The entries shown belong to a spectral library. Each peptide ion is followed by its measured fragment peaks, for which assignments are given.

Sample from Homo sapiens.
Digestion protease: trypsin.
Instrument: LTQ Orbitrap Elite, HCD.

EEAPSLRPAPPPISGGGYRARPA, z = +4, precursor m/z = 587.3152
[126.05, 0.03]
[129.07, 0.03]
[129.10, 0.03]
[141.10, 0.03]
[167.08, 0.03]
[169.10, 0.03] y2-H2O
[183.15, 0.03]
[187.11, 0.04] y2
[195.08, 0.05]
[213.09, 0.09]
[227.64, 0.04]
[231.10, 0.20] a2
[241.08, 0.15] b2-H2O
[259.09, 0.18] b2
[284.12, 0.03]
[297.69, 0.03]
[311.69, 0.17]
[312.12, 0.05] b3-H2O
[360.21, 0.14]
[383.20, 0.04] b7-H2O++
[395.73, 0.03]
[401.22, 0.03] y12+++
[408.74, 0.06]
[433.57, 0.12] y13+++
[454.28, 0.04] int(PSLR)
[457.27, 0.03]
[465.92, 0.06] y14+++
[466.26, 0.07] y14+++ iso1
[496.26, 0.12] y10++
[505.03, 0.03] y20++++
[505.28, 0.03] y20++++ iso1
[508.28, 0.03]
[525.31, 0.04]
[552.80, 0.09] y11++
[565.81, 0.03]
[573.98, 0.03] y17+++
[593.31, 0.03]
[601.33, 0.77] y12++
[611.68, 0.07] y18+++
[622.37, 0.17] int(PSLRPA)
[640.69, 0.21] y19+++
[641.84, 0.03]
[649.37, 0.04]
[649.85, 0.61] y13++
[650.02, 0.03]
[667.04, 0.04]
[667.37, 0.06]
[667.70, 0.06]
[673.04, 1.00] y20+++
[691.38, 0.03]
[693.40, 0.05]
[696.72, 0.50] y21+++
[698.38, 0.15] y14++
[739.73, 0.06] y22+++
[740.07, 0.09] y22+++ iso1
[765.39, 0.06] b7-H2O
[780.42, 0.03]
[782.42, 0.13] y16++
[887.45, 0.03] y9-NH3
[905.48, 0.09]
[933.48, 0.34] b9-H2O
[951.50, 0.04] b9
[974.48, 0.07] y10-NH3
[1184.61, 0.03] y12-NH3
Confidence: 99%

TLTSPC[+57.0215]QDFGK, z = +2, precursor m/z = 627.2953
[120.08, 0.05] immonium F
[129.07, 0.04]
[129.10, 0.28] y1-H2O
[130.09, 0.05] y1-NH3
[133.04, 0.05] immonium C(cam)
[136.08, 0.19]
[143.12, 0.07]
[147.11, 0.07] y1
[155.08, 0.06]
[159.09, 0.05]
[161.09, 0.05] int(TS-CO)
[169.13, 0.07]
[171.08, 0.07] int(TS-H2O)
[186.12, 0.04] y2-H2O
[187.14, 1.00] a2
[189.09, 0.06] int(TS)
[197.13, 0.04] b2-H2O
[200.10, 0.04]
[204.13, 0.06] y2
[215.14, 0.30] b2
[231.10, 0.04]
[241.08, 0.04]
[258.09, 0.06] int(PC[+57.0215])
[298.18, 0.05] b3-H2O
[299.17, 0.04]
[316.19, 0.05] b3
[323.21, 0.04]
[351.20, 0.10] y3
[355.12, 0.06]
[426.19, 0.23] y7++
[464.25, 0.04]
[464.75, 0.07]
[466.23, 0.04] y4
[501.17, 0.14] int(PC[+57.0215]QD)
[502.21, 0.04]
[532.28, 0.06]
[541.29, 0.08]
[541.79, 0.16]
[554.30, 0.13]
[562.29, 0.05]
[562.79, 0.05]
[594.29, 0.05] y5
[603.32, 0.06]
[608.82, 0.04]
[622.34, 0.08]
[637.68, 0.04]
[648.24, 0.05] int(PC[+57.0215]QDF)
[650.36, 0.04]
[674.36, 0.04]
[680.38, 0.07]
[698.88, 0.04]
[731.38, 0.14]
[754.31, 0.10] y6
[782.92, 0.04]
[783.40, 0.08]
[833.36, 0.04] y7-H2O
[851.37, 0.58] y7
[928.50, 0.04]
[938.40, 0.21] y8
[975.47, 0.04]
[984.52, 0.04]
[985.52, 0.07]
[1039.45, 0.34] y9
[1082.58, 0.04]
Confidence: 99%

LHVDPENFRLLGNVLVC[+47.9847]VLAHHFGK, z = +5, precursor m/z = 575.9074
[120.08, 0.17] immonium F
[142.39, 0.15]
[147.11, 0.18] y1
[154.00, 0.15]
[158.10, 0.20]
[165.34, 0.15]
[185.16, 0.24]
[190.11, 0.14]
[204.13, 0.27] y2
[251.15, 1.00] b2
[346.16, 0.18] int(AHH)
[348.68, 0.33] y6++
[350.22, 0.46] b3
[351.21, 0.20] y3
[398.39, 0.17]
[405.22, 0.89] y7++
[435.23, 0.25]
[454.76, 0.53] y8++
[465.24, 0.59] b4
[488.26, 0.29] y4
[493.42, 0.16]
[530.25, 0.70] y9++
[579.79, 0.35] y10++
[611.32, 0.28] b10++
[625.31, 0.29] y5
[636.33, 0.48] y11++
[636.85, 0.20]
[696.36, 1.00] y6
[697.36, 0.47]
[753.39, 0.98] b13++
[1041.55, 0.30]
[1042.54, 0.29]
[1059.50, 0.20] y9
[1121.09, 0.19]
[1141.60, 0.18]
Confidence: 85%